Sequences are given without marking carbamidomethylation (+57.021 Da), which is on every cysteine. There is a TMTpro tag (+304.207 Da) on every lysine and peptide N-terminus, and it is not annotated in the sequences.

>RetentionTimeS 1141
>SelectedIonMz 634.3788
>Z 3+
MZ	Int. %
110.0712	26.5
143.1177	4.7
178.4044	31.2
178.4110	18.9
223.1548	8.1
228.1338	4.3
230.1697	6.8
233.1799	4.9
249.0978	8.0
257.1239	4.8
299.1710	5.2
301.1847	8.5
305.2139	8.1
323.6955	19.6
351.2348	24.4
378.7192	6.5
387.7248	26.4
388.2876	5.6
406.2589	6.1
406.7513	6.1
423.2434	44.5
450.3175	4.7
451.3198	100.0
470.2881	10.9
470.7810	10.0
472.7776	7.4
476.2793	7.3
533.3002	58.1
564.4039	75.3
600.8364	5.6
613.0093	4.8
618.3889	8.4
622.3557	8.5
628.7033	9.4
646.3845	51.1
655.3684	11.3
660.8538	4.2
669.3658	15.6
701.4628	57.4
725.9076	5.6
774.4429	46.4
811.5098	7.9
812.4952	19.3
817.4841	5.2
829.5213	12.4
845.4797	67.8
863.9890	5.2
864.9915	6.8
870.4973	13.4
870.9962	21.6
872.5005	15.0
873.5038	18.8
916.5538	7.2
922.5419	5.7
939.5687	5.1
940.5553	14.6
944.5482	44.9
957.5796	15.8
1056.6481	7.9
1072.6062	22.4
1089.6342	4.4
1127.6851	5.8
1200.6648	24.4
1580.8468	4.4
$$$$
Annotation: 451.3198 is y1 | 564.4039 is y2 | 701.4628 is y3 | 351.2348 is y3++ | 829.5213 is y4 | 957.5796 is y5 | 1056.6481 is y6 | 1127.6851 is y7 | 476.2793 is b2 | 533.3002 is b3 | 646.3845 is b4 | 774.4429 is b5 | 845.4797 is b6 | 944.5482 is b7 | 1072.6062 is b8 | 1200.6648 is b9 | 669.3658 is b10++ | 725.9076 is b11++ | 811.5098 is y4-H2O | 812.4952 is y4-NH3 | 406.7513 is y4-NH3++ | 940.5553 is y5-NH3 | 470.7810 is y5-NH3++ | 660.8538 is b10-NH3++ | 618.3889 is a4 | 817.4841 is a6 | 916.5538 is a7 | 628.7033 is parent-NH3+++ | 228.1338 is internal-VQ | 257.1239 is internal-QQ | 299.1710 is internal-GLQ | 110.0712 is immonium H | 305.2139 is intact tag
Potential peptides: {"GNGLQAVQQHIK": "99%"}
Chemical formula: C71[13C]14H143N21[15N]4O23
Precursor mass error: +0.3 ppm
Cleavages seen: 10 of 11
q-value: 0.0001
Source protein: Spectrin beta chain, non-erythrocytic 4 (SPTBN4, Q9H254)
Species: Homo sapiens

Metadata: This sample is of Homo sapiens origin. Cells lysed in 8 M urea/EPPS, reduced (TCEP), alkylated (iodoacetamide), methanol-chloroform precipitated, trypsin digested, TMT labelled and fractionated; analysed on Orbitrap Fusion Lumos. Peptides were generated by digestion with trypsin. MS/MS on Orbitrap Fusion Lumos, fragmentation by HCD.